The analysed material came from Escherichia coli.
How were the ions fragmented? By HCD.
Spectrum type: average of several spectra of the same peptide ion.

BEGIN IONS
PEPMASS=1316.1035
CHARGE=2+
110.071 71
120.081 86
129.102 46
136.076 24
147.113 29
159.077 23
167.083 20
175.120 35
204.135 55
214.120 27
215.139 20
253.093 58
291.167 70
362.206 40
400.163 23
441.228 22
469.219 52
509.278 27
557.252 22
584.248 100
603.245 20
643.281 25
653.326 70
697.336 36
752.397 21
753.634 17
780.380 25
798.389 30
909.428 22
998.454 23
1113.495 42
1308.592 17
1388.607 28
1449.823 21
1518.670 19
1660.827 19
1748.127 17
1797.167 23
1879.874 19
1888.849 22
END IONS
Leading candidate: PSFHDLTEADFQETFNVGSFASGK
Certainty: almost certain, 99%
Runners-up: none
Chemical formula: C118H167N29O40 | Protein match: 2-oxoglutarate dehydrogenase E1 component (sucA, P0AFG3) | Location: 125-148 | Species: Escherichia coli | Residues whose order the peaks leave open: P1-H4, E8-A9, F11-Q12, E13-N16, G18-S19
Explained peaks: b5 at 584.248 | imm. F at 120.081 | imm. H at 110.071 | y3 at 291.167 | y7 at 653.326 | internal-HD at 253.093 | y2 at 204.135 | b4 at 469.219 | y1-H2O at 129.102 | b10 at 1113.495 | y4 at 362.206 | b6 at 697.336 | b7 at 798.389 | y1 at 147.113 | b12 at 1388.607 | y5 at 509.278 | internal-NV at 214.120 | b7-H2O at 780.380 | internal-AS at 159.077 | internal-FHD at 400.163 | b9 at 998.454 | a4 at 441.228 | b8-H2O at 909.428 | y8 at 752.397 | internal-LT at 215.139 | b2-H2O at 167.083